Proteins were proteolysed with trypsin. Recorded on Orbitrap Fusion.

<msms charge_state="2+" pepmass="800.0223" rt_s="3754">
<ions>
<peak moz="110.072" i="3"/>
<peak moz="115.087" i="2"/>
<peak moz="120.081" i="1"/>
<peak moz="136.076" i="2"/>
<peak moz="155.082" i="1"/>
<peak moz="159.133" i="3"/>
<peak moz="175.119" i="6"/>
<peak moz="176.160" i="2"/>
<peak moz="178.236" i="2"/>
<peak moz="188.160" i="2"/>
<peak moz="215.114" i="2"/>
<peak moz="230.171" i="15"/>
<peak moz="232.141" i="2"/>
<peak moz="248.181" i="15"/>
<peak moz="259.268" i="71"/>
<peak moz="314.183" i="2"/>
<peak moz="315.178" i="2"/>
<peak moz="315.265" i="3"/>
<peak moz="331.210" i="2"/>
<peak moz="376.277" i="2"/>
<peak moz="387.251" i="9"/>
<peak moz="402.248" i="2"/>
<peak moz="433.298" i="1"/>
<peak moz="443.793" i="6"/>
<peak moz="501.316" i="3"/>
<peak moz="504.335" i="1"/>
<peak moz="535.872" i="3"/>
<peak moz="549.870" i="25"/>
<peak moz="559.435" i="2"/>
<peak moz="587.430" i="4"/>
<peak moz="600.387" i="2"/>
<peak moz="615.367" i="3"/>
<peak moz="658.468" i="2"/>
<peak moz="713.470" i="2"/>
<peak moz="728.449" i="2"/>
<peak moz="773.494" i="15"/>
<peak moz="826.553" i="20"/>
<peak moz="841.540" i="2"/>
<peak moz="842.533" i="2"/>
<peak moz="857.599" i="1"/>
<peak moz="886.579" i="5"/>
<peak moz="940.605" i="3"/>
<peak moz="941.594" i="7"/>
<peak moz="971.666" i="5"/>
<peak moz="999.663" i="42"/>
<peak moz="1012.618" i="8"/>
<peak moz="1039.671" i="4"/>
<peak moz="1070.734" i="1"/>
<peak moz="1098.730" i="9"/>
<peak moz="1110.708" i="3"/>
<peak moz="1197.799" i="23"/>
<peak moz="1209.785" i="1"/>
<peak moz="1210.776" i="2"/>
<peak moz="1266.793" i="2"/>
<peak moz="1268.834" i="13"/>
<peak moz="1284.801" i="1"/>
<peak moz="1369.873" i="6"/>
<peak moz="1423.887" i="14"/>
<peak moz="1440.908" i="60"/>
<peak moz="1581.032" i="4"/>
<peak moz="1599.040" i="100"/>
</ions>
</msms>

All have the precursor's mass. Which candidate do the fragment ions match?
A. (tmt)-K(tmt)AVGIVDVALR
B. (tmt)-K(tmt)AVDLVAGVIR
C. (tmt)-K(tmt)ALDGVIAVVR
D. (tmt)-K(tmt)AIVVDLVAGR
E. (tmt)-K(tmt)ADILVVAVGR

(tmt)-K(tmt)ADILVVAVGR, listed as E.

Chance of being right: 0.99
Peak labels:
175.119 → y1
215.114 → y2-NH3
230.171 → intact tag
232.141 → y2
314.183 → y3-NH3
331.210 → y3
402.248 → y4
501.316 → y5
549.870 → b6++
559.435 → a1
587.430 → b1
600.387 → y6
658.468 → b2
713.470 → y7
773.494 → b3
826.553 → y8
886.579 → b4
971.666 → a5
999.663 → b5
1012.618 → y10
1070.734 → a6
1098.730 → b6
1197.799 → b7
1268.834 → b8
1599.040 → precursor